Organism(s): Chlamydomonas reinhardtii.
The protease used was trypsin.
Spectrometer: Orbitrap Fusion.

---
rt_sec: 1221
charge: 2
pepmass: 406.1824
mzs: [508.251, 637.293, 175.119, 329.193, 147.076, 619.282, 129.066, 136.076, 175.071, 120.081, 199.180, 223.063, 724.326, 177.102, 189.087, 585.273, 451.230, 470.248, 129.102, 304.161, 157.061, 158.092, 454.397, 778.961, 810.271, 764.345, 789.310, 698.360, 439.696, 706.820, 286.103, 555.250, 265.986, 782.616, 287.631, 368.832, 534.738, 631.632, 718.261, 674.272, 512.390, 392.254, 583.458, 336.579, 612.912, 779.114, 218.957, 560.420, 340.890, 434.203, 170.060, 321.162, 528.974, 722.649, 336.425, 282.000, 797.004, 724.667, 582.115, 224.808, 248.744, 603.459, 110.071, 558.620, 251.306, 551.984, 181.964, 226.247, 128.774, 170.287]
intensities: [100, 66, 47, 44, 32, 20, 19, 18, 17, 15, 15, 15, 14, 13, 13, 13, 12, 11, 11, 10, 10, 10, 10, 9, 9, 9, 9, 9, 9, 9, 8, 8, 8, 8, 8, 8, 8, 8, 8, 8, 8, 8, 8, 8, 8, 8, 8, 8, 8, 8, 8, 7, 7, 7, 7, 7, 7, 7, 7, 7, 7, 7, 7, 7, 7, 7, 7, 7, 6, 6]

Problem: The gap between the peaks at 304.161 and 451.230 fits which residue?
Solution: The interval measures 147.069 and matches phenylalanine (F), residue mass 147.068.

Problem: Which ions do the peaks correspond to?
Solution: 175.119 (y1) | 304.161 (y2) | 451.230 (y3) | 508.251 (y4) | 637.293 (y5) | 724.326 (y6) | 175.071 (b2) | 158.092 (y1-17) | 434.203 (y3-17) | 619.282 (y5-18) | 157.061 (b2-18) | 286.103 (b3-18) | 147.076 (a2) | 120.081 (imm(F))

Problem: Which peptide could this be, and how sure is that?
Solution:
1. SSEGFER [99%]

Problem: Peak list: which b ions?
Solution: b2.

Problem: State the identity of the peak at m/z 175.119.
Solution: The signal at m/z 175.119 is annotated y1: the last residue (R), charge 1+.

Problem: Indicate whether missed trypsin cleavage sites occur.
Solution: No.